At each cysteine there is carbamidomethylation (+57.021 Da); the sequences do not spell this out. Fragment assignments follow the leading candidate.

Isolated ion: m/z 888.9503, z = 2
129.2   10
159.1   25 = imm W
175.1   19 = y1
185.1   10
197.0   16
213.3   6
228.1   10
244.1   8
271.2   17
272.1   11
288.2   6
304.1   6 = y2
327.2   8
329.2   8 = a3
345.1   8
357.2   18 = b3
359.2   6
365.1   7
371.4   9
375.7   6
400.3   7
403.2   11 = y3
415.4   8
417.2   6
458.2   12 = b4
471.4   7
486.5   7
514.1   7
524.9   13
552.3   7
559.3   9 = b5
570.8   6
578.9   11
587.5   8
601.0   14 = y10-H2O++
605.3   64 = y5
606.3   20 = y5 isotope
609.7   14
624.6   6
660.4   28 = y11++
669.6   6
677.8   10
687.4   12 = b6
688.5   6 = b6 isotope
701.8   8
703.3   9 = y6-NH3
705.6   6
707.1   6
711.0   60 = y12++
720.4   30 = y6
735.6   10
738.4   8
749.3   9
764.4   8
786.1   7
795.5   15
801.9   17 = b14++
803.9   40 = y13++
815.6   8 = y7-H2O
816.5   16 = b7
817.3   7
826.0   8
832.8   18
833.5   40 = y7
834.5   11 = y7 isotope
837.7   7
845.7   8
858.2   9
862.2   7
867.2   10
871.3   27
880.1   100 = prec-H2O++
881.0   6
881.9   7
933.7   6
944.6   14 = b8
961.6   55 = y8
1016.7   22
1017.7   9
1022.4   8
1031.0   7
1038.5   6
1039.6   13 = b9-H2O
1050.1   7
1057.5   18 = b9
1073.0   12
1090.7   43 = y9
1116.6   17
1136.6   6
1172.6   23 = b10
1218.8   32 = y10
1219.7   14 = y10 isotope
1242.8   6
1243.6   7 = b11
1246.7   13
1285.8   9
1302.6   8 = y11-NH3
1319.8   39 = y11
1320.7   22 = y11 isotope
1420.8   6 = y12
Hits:
#1 LGWTTQEKLDAMVER - 99%
Chemical formula: C77H125N21O25S | Theoretical neutral mass: 1775.8876 Da | Error: -0.9 ppm | Share of listed intensity explained: 60% | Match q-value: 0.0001 | Protein's organism: Methylorubrum extorquens | Neutral mass: 1775.886 Da

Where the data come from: Species sampled: Methylorubrum extorquens PA1. Sample conditions: strain: PA1; material: bacterial cells. Protein cleavage by trypsin. Setup: Orbitrap Fusion, HCD. Low-resolution MS/MS; allow 0.5 m/z on fragment masses.